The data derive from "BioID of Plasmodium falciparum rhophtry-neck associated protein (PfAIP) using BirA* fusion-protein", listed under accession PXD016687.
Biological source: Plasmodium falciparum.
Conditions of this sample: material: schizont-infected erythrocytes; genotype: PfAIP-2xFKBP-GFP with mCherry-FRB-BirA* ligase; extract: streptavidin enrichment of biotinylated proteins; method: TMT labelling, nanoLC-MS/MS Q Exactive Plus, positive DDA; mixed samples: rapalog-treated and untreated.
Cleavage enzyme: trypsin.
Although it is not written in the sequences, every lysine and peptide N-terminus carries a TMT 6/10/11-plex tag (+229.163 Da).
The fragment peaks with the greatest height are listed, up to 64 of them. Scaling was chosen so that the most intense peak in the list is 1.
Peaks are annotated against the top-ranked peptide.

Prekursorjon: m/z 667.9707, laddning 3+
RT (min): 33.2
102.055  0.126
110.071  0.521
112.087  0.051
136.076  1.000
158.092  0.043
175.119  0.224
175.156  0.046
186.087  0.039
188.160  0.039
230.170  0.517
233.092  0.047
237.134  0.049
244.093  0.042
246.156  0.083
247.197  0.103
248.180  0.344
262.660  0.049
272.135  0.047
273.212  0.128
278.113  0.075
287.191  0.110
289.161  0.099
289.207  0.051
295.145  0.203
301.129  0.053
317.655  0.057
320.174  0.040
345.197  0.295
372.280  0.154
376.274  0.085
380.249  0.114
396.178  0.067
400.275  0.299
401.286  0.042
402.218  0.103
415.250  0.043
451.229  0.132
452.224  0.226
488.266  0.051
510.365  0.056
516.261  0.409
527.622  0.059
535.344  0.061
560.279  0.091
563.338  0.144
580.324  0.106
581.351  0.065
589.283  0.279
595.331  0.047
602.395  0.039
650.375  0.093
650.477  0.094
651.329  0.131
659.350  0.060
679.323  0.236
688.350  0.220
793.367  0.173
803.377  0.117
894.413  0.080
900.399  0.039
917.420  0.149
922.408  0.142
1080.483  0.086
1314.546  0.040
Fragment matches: 175.119 y1, 289.161 y2, 452.224 y3, 589.283 y4, 295.145 y4++, 688.350 y5, 803.377 y6, 917.420 y7, 1080.483 y8, 345.197 b1, 402.218 b2, 516.261 b3, 679.323 b4, 793.367 b5, 922.408 b6, 1314.546 b9, 158.092 y1-NH3, 272.135 y2-NH3, 900.399 y7-NH3, 488.266 a3, 651.329 a4, 894.413 a6, 237.134 VH internal, 244.093 NE internal, 278.113 NY internal, 301.129 HY internal, 102.055 immonium E, 110.071 immonium H, 112.087 immonium R-NH3, 136.076 immonium Y, 230.170 intact tag
Suggested sequence: N(deam)GNYNEYNDVHYNR, 0.99
PTMs: deamidation on N1 | Molecular formula: C83[13C]4H121N24[15N]O30 | Precursor mass error: +4.3 ppm | Matched intensity: 66% | Backbone bonds with an ion: 13 of 13 | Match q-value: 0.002 | Protein's organism: Plasmodium falciparum | Neutral mass: 2000.890 Da | Residues the ladder does not order: none